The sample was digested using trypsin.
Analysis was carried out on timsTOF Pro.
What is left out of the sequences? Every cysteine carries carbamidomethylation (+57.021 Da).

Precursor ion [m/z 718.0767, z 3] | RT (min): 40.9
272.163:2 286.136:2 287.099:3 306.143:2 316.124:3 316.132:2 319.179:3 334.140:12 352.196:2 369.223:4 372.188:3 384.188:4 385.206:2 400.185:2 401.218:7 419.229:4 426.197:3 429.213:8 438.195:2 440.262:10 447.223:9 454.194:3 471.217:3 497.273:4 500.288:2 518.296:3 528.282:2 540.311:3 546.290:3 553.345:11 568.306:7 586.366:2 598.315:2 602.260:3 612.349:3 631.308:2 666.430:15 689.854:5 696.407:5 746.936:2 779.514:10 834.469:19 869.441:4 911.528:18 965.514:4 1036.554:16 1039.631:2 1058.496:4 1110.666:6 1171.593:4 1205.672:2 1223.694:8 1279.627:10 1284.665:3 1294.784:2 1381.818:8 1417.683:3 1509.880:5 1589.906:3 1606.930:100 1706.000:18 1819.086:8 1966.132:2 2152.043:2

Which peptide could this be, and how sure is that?
1) EGFIVPQSALAKPEVLQGLR: confident, 99%

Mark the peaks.
586.366 -> y5; 911.528 -> y8; 1039.631 -> y9; 1110.666 -> y10; 1294.784 -> y12; 1381.818 -> y13; 1509.880 -> y14; 1606.930 -> y15; 1706.000 -> y16; 1819.086 -> y17; 1966.132 -> y18; 334.140 -> b3; 447.223 -> b4; 546.290 -> b5; 746.936 -> y14-NH3^2+; 1589.906 -> y15-NH3; 316.132 -> b3-H2O; 429.213 -> b4-H2O; 528.282 -> b5-H2O; 1223.694 -> b12-H2O; 612.349 -> b12-H2O^2+; 306.143 -> a3; 419.229 -> a4; 518.296 -> a5; 272.163 -> int. SAL; 384.188 -> int. PQSA; 497.273 -> int. PQSAL; 568.306 -> int. PQSALA
Looks chimeric with: DGNIAMPFVSSGLK/2 at m/z 718.37, with 287.099 -> b3; 400.185 -> b4; 471.217 -> b5; 602.260 -> b6; 834.469 -> y8; 965.514 -> y9; 1036.554 -> y10